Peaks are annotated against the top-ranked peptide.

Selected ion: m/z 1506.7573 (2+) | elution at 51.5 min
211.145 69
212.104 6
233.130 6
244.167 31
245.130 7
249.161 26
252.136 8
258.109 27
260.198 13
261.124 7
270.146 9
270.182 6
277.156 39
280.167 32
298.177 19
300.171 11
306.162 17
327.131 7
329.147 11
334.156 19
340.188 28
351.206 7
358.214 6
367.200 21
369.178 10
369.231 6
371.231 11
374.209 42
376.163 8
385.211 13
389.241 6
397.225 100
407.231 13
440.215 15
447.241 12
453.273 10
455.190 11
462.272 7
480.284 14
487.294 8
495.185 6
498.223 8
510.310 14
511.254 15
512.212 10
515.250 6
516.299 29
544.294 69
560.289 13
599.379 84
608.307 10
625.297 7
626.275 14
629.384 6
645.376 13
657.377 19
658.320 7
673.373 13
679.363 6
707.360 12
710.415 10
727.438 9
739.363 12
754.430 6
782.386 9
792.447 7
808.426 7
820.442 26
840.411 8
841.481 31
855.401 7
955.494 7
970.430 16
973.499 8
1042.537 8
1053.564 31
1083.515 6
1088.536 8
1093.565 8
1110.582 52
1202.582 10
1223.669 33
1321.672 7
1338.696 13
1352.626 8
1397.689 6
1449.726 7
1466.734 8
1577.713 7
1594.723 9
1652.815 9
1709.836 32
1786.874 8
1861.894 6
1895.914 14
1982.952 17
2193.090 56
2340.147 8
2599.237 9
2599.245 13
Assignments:
260.198,y2
389.241,y3
599.379,y5
727.438,y6
841.481,y7
1053.564,y9
1110.582,y10
1223.669,y11
1338.696,y12
1652.815,y15
1709.836,y16
1895.914,y17
1982.952,y18
2193.090,y20
2340.147,y21
277.156,b2
374.209,b3
487.294,b4
673.373,b5
820.442,b6
371.231,y3-H2O
710.415,y6-NH3
1093.565,y10-NH3
1321.672,y12-NH3
1449.726,y13-NH3
1088.536,y20-NH3++
249.161,a2
645.376,a5
792.447,a6
280.167,int(PLS-H2O)
298.177,int(PLS)
327.131,int(PDN)
340.188,int(PLE)
358.214,int(FPL)
397.225,int(PIW)
447.241,int(IWF)
453.273,int(PLEL)
455.190,int(PDNQ)
544.294,int(PIWF)
560.289,int(YPIW)
754.430,int(PIWFPL)
Ranked matches:
- IYPIWFPLSWGGEQDLGPDNQPLELK, 99%
Modifications: none; Monoisotopic mass: 3011.5069 Da; Precursor error: -2.3 ppm; Intensity explained: 58%; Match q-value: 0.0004; From protein: Ribosome biogenesis protein TSR1, putative (PF3D7_1451900, Q8IKV7); Taxon: Plasmodium falciparum; Neutral mass: 3011.500 Da; Stretches of unproven order: I1-Y2, P7-L8, G12-Q14, P18-D19, P22-L23, L25-K26

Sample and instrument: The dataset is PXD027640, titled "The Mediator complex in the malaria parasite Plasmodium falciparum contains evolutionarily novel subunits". The sample under study is from Plasmodium falciparum 3D7. The study asks whether Plasmodium falciparum has a Mediator complex. It identifies interaction partners of the conserved Mediator subunit PfMed31 by co-immunoprecipitation of HA-tagged PfMed31 from parasites, followed by mass spectrometry. Only one pull-down run is deposited. Co-immunoprecipitation of HA-tagged PfMed31 from P. falciparum 3D7 parasites; bound proteins analysed by LC-MS/MS on a Q Exactive. Sample conditions: strain: 3D7; genotype: PfMed31 HA-tagged; treatment: bait: PfMed31-HA. The protease here was trypsin. What were the spectra measured on? Q Exactive.